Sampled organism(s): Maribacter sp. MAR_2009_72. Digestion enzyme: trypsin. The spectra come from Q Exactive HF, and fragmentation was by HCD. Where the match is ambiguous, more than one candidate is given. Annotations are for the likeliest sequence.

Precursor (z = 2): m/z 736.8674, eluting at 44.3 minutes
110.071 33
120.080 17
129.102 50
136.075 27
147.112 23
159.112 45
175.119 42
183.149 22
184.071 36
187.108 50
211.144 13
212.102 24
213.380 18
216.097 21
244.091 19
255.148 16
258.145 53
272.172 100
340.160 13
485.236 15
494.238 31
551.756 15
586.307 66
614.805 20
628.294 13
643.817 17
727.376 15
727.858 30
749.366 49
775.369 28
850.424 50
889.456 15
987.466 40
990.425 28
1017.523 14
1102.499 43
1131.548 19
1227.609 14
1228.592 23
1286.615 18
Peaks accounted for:
175.12 y1
586.31 y4
749.37 y5
850.42 y6
987.47 y7
494.24 y7(2+)
1102.50 y8
551.76 y8(2+)
1286.62 y10
643.82 y10(2+)
187.11 b2
258.15 b3
485.24 y7-18(2+)
159.11 a2
727.86 precursor-18(2+)
110.07 imm(H)
136.08 imm(Y)
Candidate: SVALDHTYPWQR
Assignment confidence: firm
Not ruled out: n/a
Mods: none
Theoretical neutral mass: 1471.7208 Da
Precursor error: -0.4 ppm
Share of listed intensity explained: 53%
Backbone bonds with an ion: 8 of 11
Observed mass: 1471.720 Da